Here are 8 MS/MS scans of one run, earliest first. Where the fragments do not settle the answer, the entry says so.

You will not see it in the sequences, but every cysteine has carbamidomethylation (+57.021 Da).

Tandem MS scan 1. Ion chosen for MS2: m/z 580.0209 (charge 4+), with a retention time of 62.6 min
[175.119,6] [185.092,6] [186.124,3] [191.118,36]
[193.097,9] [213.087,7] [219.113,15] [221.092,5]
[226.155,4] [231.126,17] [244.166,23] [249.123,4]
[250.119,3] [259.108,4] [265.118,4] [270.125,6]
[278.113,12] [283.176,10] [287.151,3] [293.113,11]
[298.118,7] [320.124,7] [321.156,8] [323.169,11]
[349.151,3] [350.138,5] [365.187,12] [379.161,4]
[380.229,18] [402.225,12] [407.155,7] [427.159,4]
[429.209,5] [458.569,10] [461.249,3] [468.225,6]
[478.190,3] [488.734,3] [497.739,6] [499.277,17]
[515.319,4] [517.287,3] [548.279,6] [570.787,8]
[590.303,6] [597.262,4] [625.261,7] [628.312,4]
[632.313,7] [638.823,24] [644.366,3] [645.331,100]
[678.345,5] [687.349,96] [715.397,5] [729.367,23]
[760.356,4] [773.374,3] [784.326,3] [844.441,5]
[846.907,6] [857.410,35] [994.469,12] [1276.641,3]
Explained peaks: 175.119 -> y1, 185.092 -> internal-PS, 186.124 -> internal-GK, 191.118 -> a2, 193.097 -> internal-GY-CO, 213.087 -> internal-DP, 219.113 -> b2, 221.092 -> internal-GY, 231.126 -> y4^2, 265.118 -> internal-YE-CO, 278.113 -> internal-GGY, 283.176 -> internal-PGK, 293.113 -> internal-YE, 320.124 -> internal-FGD, 323.169 -> y6^2, 349.151 -> internal-AGGY, 380.229 -> internal-PPGK, 407.155 -> internal-GGYE, 429.209 -> y8^2, 458.569 -> y13^3, 461.249 -> y4, 488.734 -> y9-H2O^2, 497.739 -> y9^2, 517.287 -> internal-PPGKH, 548.279 -> y5, 590.303 -> y11^2, 597.262 -> a6, 625.261 -> b6, 632.313 -> internal-PGKHPD, 638.823 -> y12^2, 645.331 -> y6, 678.345 -> y13-H2O^2, 687.349 -> y13^2, 760.356 -> y7, 773.374 -> y15^2, 846.907 -> y16^2, 857.410 -> y8, 994.469 -> y9, 1276.641 -> y12
Candidate: FAGGYEFGDPPGKHPDPSGQTR (prob. 99%)
Mods: none
Backbone bonds with an ion: 13 of 21
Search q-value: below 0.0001
Observed mass: 2316.054 Da

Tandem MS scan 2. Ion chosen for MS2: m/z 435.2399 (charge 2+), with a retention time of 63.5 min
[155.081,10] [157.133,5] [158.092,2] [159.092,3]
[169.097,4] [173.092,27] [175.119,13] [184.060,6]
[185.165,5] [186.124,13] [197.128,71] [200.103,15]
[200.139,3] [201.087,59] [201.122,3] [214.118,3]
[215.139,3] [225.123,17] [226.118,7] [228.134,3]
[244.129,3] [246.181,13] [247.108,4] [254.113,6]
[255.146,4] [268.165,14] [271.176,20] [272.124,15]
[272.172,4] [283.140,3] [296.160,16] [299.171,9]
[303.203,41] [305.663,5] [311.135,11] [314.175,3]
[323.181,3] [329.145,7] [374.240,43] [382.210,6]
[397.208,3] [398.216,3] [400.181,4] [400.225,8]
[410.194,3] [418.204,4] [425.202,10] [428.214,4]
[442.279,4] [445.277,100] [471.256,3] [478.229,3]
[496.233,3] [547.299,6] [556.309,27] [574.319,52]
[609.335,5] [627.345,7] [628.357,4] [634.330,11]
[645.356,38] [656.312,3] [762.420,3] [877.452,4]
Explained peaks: 173.092 -> internal-AE-CO, 197.128 -> a2, 200.103 -> internal-AAG, 201.087 -> internal-AE, 225.123 -> b2, 228.134 -> internal-AGV, 246.181 -> y2, 254.113 -> internal-AEA-H2O, 268.165 -> a3, 272.124 -> internal-AEA, 296.160 -> b3, 299.171 -> internal-AAGV, 303.203 -> y3, 314.175 -> y7-H2O^2, 323.181 -> y7^2, 329.145 -> internal-EAAG, 374.240 -> y4, 397.208 -> a4, 425.202 -> b4, 445.277 -> y5, 478.229 -> b5-H2O, 556.309 -> y6-H2O, 574.319 -> y6, 627.345 -> y7-H2O, 645.356 -> y7
Candidate: (-17.03)-QLAEAAGVK (prob. 99%)
Mods: cyclisation to pyroglutamate on the N-terminus
Backbone bonds with an ion: 6 of 8
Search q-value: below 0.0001
Observed mass: 868.465 Da
Probable co-eluting peptide: NVVLDKSFGAPR [z=3] - 175.119 -> y1, 214.118 -> b2, 272.172 -> y2, 547.299 -> y5, 634.330 -> y6, 762.420 -> y7, 877.452 -> y8

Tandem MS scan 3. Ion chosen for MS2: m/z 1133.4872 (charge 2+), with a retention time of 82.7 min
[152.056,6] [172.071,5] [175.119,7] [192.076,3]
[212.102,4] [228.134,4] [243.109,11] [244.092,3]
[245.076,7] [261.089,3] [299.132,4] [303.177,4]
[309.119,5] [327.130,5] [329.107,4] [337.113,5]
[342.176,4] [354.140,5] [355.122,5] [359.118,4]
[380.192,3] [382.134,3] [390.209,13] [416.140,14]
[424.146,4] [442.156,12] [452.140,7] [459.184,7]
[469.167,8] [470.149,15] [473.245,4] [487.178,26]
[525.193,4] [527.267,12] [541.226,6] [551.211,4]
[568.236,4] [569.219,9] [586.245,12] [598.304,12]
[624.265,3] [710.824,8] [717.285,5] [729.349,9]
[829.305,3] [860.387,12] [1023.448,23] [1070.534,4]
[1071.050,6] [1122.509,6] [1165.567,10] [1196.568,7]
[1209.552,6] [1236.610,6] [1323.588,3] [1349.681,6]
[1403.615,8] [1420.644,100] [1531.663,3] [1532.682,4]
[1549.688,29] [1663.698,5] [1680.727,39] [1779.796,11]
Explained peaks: 172.071 -> internal-NG, 175.119 -> y1, 212.102 -> internal-PN, 228.134 -> internal-GAV, 243.109 -> internal-NGA, 244.092 -> internal-EN, 245.076 -> b2, 261.089 -> internal-ME, 299.132 -> internal-PNS, 303.177 -> y3, 342.176 -> internal-NGAV, 359.118 -> b3, 390.209 -> y4, 416.140 -> b4, 459.184 -> a5, 469.167 -> b5-H2O, 470.149 -> b5-NH3, 487.178 -> b5, 527.267 -> y5, 568.236 -> b6-H2O, 569.219 -> b6-NH3, 586.245 -> b6, 598.304 -> y6, 710.824 -> y13^2, 717.285 -> b7, 729.349 -> y7, 829.305 -> b8-NH3, 860.387 -> y8, 1023.448 -> y9, 1122.509 -> y10, 1209.552 -> y11, 1323.588 -> y12, 1403.615 -> y13-NH3, 1420.644 -> y13, 1531.663 -> y14-H2O, 1549.688 -> y14, 1663.698 -> y15-NH3, 1680.727 -> y15, 1779.796 -> y16
Candidate: DENGAVMEPNSVYMMAHSGAR (prob. 99%)
Mods: none
Backbone bonds with an ion: 18 of 20
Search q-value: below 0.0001
Observed mass: 2264.960 Da

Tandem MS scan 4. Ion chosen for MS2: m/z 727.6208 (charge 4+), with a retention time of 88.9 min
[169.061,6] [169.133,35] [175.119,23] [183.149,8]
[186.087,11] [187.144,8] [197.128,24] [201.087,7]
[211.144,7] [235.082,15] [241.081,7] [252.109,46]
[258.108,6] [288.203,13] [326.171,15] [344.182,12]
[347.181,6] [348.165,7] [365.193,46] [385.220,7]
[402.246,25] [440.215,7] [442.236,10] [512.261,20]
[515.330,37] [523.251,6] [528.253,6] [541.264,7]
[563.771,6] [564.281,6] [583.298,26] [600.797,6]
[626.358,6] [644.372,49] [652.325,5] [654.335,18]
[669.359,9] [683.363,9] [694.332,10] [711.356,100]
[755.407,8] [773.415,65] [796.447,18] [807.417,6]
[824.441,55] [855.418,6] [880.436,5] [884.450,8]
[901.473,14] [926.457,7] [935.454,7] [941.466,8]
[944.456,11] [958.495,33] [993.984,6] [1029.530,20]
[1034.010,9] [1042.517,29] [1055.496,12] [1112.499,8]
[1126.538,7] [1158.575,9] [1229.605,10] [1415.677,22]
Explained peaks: 169.133 -> internal-PV-CO, 175.119 -> y1, 183.149 -> internal-IP-CO, 186.087 -> internal-GQ, 197.128 -> internal-PV, 201.087 -> internal-EA, 211.144 -> internal-IP, 235.082 -> b2-NH3, 252.109 -> b2, 258.108 -> internal-QE, 288.203 -> y2, 326.171 -> internal-PVE, 347.181 -> b3-H2O, 348.165 -> b3-NH3, 365.193 -> b3, 385.220 -> y3-NH3, 402.246 -> y3, 440.215 -> internal-PVEN, 442.236 -> y7-H2O^2, 512.261 -> b4, 515.330 -> y4, 541.264 -> internal-PVENT, 583.298 -> b5, 626.358 -> y5-H2O, 644.372 -> y5, 654.335 -> b6, 669.359 -> internal-PVENTK, 683.363 -> a7, 694.332 -> b7-NH3, 711.356 -> b7, 755.407 -> y6-H2O, 773.415 -> y6, 796.447 -> a8, 807.417 -> b8-NH3, 824.441 -> b8, 884.450 -> y7-NH3, 901.473 -> y7, 935.454 -> y17-H2O^2, 941.466 -> y8-NH3, 944.456 -> y17^2, 958.495 -> y8, 993.984 -> y18^2, 1029.530 -> y9, 1034.010 -> y19-NH3^2, 1042.517 -> y19^2, 1158.575 -> y10, 1229.605 -> y11, 1415.677 -> y13
Candidate: NHLFAAGIPVENTKGEAEAGQEELNIR (prob. 99%)
Mods: none
Backbone bonds with an ion: 21 of 26
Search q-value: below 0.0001
Observed mass: 2906.454 Da

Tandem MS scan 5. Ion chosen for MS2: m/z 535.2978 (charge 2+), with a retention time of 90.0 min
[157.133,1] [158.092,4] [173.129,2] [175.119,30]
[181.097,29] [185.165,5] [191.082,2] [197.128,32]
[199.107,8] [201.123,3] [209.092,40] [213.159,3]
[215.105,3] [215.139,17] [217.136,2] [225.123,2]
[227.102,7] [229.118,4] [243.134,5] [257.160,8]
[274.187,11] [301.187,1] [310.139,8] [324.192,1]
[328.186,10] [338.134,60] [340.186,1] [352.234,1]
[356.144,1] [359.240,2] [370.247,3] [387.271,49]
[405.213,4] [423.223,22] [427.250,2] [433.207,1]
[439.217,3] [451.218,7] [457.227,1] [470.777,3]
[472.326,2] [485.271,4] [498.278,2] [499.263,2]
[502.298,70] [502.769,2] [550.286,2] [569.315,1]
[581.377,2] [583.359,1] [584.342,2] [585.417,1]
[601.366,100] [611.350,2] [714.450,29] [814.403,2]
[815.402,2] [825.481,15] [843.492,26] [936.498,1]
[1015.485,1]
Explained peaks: 158.092 -> y1-NH3, 175.119 -> y1, 185.165 -> internal-IV-CO, 199.107 -> a2, 201.123 -> internal-DL-CO, 209.092 -> b2-H2O, 213.159 -> internal-IV, 215.139 -> internal-EI-CO, 225.123 -> internal-EI-H2O, 227.102 -> b2, 229.118 -> internal-DL, 243.134 -> internal-EI, 257.160 -> y2-NH3, 274.187 -> y2, 301.187 -> y5^2, 328.186 -> internal-IVD, 338.134 -> b3-H2O, 340.186 -> internal-PEI, 356.144 -> b3, 370.247 -> y3-NH3, 387.271 -> y3, 451.218 -> b4-H2O, 457.227 -> internal-EIVD, 470.777 -> y8^2, 485.271 -> y4-NH3, 502.298 -> y4, 550.286 -> b5-H2O, 583.359 -> y5-H2O, 584.342 -> y5-NH3, 601.366 -> y5, 714.450 -> y6, 825.481 -> y7-H2O, 843.492 -> y7
Candidate: EPEIVDLVR (prob. 99%)
Mods: none
Backbone bonds with an ion: 8 of 8
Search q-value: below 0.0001
Observed mass: 1068.581 Da

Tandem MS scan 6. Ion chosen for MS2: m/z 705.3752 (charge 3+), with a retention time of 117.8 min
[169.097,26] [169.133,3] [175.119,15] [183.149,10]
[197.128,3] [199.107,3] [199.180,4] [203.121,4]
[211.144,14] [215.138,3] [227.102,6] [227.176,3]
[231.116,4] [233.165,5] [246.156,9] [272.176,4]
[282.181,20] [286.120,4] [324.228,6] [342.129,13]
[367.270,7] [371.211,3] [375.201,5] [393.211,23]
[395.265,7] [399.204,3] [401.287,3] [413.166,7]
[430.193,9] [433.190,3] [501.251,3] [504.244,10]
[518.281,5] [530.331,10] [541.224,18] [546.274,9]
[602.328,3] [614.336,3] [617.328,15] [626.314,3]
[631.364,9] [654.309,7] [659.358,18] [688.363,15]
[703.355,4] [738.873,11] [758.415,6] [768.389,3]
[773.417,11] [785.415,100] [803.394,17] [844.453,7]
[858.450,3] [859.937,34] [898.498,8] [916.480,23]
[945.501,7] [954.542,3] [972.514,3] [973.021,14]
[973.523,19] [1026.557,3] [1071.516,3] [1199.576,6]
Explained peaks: 175.119 -> y1, 203.121 -> a2, 231.116 -> b2, 246.156 -> y2, 602.328 -> y6, 758.415 -> y8, 954.542 -> y10
Candidate: MVEAVLFASPDPVGVGDLAAR (prob. 90%)
Mods: none
Backbone bonds with an ion: 6 of 20
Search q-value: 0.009
Observed mass: 2113.104 Da

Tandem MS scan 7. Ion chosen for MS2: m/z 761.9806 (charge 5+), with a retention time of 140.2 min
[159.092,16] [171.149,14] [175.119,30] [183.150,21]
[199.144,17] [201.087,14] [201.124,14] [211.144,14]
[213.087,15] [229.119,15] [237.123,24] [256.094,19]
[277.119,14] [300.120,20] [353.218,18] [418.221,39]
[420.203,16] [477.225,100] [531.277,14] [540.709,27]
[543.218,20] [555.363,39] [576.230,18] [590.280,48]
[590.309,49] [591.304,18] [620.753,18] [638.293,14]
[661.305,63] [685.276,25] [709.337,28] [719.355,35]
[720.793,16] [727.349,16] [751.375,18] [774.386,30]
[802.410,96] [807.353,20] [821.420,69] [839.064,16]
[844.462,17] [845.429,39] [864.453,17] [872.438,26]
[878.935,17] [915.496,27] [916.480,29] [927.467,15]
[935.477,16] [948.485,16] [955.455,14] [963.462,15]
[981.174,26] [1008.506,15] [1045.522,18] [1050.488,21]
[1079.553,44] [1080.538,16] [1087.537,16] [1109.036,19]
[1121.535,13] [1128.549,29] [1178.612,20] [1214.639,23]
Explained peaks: 175.119 -> y1, 420.203 -> y3, 477.225 -> y4, 590.309 -> y5, 709.337 -> b6, 719.355 -> y6, 1087.537 -> b9
Candidate: FGPYLMHQLPDEAKPIYANLKDPSDVFEIGMNR (prob. 60%); or anything else (prob. 40%)
Observed mass: 3804.867 Da
Probable co-eluting peptide: GSEVGAHILSGAVLDPCGLDALIPDWKEK [z=4] - 638.293 -> b7, 751.375 -> b8, 802.410 -> y6, 864.453 -> b9, 915.496 -> y7, 1008.506 -> b11, 1079.553 -> b12, 1178.612 -> b13, 1214.639 -> y10

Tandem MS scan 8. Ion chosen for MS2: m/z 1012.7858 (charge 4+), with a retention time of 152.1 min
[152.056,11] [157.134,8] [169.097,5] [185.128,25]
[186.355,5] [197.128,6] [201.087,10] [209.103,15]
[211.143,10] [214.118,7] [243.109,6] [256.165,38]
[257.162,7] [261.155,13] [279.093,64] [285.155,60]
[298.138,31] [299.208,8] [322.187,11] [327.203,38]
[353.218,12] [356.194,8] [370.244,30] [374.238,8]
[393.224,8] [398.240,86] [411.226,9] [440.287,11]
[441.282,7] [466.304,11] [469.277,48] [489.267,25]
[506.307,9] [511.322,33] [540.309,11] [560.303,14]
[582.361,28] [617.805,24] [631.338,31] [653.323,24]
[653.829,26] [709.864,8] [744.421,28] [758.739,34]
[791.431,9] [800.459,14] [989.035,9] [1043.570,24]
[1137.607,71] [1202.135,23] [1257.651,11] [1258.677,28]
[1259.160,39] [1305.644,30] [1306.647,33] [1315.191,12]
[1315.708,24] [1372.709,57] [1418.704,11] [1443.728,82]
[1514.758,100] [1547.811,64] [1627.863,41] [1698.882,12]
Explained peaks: 209.103 -> b2, 243.109 -> internal-NGA, 285.155 -> internal-LNG, 298.138 -> internal-PAE, 322.187 -> b3, 327.203 -> internal-TKP, 356.194 -> internal-LNGA, 393.224 -> b4, 398.240 -> internal-ILNG, 506.307 -> b5, 617.805 -> b12^2, 653.323 -> b13^2, 653.829 -> b13^2 isotope, 709.864 -> b14^2, 758.739 -> y21^3, 791.431 -> b8, 800.459 -> y7, 989.035 -> y18^2, 1137.607 -> y21^2, 1305.644 -> b13, 1306.647 -> b13 isotope, 1315.191 -> y25^2, 1547.811 -> y14
Candidate: AHIALGDLDQAEAILNGAPAEISTKPELEAAHAQLELAR picked at isotope +1 (prob. 90%)
Mods: none
Backbone bonds with an ion: 12 of 38
Observed mass: 4047.114 Da (M+1 peak)

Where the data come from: Species in the dataset: Alteromonas macleodii and Ruegeria pomeroyi DSS-3. Conditions of this sample: strain: DSS-3; material: cells; medium: glucose + acetate. Peptides were produced with trypsin as the protease. Tandem mass spectra were obtained on Orbitrap Fusion.